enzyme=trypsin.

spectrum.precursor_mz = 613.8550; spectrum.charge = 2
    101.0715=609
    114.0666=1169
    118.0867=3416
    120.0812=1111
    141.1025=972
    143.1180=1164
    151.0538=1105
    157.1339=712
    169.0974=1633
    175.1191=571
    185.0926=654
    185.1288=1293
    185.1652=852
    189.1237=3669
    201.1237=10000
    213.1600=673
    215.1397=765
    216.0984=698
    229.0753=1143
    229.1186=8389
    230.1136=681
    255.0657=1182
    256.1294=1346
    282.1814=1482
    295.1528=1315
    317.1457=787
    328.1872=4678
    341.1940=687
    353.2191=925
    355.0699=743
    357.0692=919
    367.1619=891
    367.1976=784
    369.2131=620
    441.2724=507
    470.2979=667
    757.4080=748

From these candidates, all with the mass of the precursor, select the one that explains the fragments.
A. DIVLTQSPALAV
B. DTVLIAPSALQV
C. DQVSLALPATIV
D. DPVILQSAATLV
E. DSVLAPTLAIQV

Option A.

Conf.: almost certain, 99%
Ions assigned: 101.0715: imm(Q), 118.0867: y1+, 141.1025: internal PA-CO, 157.1339: internal AL-CO, 169.0974: internal PA, 185.0926: internal SP, 185.1288: internal AL, 185.1652: internal IV-CO, 189.1237: y2+, 201.1237: a2+, 213.1600: internal IV, 215.1397: internal LT, 216.0984: internal QS, 229.1186: b2+, 230.1136: internal TQ, 256.1294: internal SPA, 282.1814: internal PAL, 317.1457: internal TQS, 328.1872: b3+, 353.2191: internal PALA, 369.2131: internal SPAL, 441.2724: b4+, 470.2979: y5+, 757.4080: b7+